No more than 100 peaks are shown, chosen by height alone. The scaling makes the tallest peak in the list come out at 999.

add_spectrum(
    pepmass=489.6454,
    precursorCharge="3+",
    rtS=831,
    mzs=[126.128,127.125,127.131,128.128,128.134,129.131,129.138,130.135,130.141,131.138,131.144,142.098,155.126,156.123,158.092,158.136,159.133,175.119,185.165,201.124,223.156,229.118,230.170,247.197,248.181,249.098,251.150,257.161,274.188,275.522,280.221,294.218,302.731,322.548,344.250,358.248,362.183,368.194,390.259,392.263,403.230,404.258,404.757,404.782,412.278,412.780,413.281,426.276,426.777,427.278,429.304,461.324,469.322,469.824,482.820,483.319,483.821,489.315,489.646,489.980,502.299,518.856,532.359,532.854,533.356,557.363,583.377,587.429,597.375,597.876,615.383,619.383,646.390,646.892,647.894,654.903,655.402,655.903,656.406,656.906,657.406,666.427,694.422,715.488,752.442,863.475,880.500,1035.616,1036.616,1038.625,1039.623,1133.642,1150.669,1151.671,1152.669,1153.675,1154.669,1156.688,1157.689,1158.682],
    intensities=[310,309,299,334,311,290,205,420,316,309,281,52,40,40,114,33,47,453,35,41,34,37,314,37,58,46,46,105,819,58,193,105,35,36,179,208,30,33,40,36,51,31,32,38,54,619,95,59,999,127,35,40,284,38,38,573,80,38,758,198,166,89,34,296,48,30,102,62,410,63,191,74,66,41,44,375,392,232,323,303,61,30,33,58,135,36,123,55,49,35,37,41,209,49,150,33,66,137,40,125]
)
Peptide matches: {"(+229.16)-K(+229.16)QHLVEVR": "high, 99%"}
Formula: C60[13C]8H117N17[15N]2O16 | Error: +0.6 ppm | Cleavages seen: 7 of 7 | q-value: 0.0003 | Neutral mass: 1465.914 Da | Residues whose order the peaks leave open: none
Ions assigned:
reporter	126.128
reporter	127.125
reporter	127.131
reporter	128.128
reporter	128.134
reporter	129.131
reporter	129.138
reporter	130.135
reporter	130.141
reporter	131.138
reporter	131.144
y1-17	158.092
y1	175.119
internal VE-28	201.124
internal HL-28	223.156
internal VE	229.118
intact tag	230.170
internal HL	251.150
y2-17	257.161
y2	274.188
b1^2	294.218
b2^2	358.248
y3	403.230
b3^2	426.777
b3^2+i	427.278
b4^2	483.319
b4^2+i	483.821
parent^3	489.646
parent^3+i	489.980
y4	502.299
b5^2	532.854
b5^2+i	533.356
b1	587.429
b6^2	597.375
b6^2+i	597.876
y5	615.383
b2	715.488
y6	752.442
y7-17	863.475
y7	880.500

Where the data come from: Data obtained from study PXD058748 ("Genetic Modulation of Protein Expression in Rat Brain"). The biological source of the sample is Rattus norvegicus. Experimental condition: material: whole brain. Peptides were generated by digestion with trypsin. Data were collected with HCD fragmentation on Orbitrap Fusion.